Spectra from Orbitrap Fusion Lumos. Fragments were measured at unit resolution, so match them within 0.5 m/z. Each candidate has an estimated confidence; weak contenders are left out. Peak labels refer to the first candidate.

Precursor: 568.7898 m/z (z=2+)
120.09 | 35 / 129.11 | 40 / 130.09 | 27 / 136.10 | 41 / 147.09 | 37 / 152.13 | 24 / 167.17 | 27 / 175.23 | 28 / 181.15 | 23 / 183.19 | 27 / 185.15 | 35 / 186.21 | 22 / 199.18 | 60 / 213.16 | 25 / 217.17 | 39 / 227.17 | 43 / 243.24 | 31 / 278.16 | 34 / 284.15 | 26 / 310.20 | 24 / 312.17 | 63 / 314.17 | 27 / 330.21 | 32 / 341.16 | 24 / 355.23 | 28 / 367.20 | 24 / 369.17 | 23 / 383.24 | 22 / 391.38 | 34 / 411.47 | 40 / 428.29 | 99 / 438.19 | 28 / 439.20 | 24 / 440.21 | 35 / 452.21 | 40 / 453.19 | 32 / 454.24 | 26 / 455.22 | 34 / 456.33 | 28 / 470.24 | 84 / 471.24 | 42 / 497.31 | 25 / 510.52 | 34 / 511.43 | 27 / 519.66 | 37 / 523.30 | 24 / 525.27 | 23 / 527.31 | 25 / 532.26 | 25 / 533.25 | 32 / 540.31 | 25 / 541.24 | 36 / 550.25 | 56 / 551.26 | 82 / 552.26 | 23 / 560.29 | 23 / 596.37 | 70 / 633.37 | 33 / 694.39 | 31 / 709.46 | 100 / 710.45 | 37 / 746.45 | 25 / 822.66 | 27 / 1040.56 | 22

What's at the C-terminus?
R (arginine).

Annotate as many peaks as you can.
175.23: y1, 199.18: b2-H2O, 217.17: b2, 312.17: b3-H2O, 314.17: y3-NH3, 330.21: b3, 428.29: y4, 519.66: precursor-H3PO4^2+, 527.31: y5, 596.37: y6-H3PO4, 694.39: y6, 709.46: b6 or y7-H3PO4, 822.66: y8-H3PO4

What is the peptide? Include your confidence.
1. DTLLS(ph)VPGVR	very high, 99%

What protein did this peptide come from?
Probable proton-coupled zinc antiporter SLC30A3 (SLC30A3, Q99726), residues 307 to 316.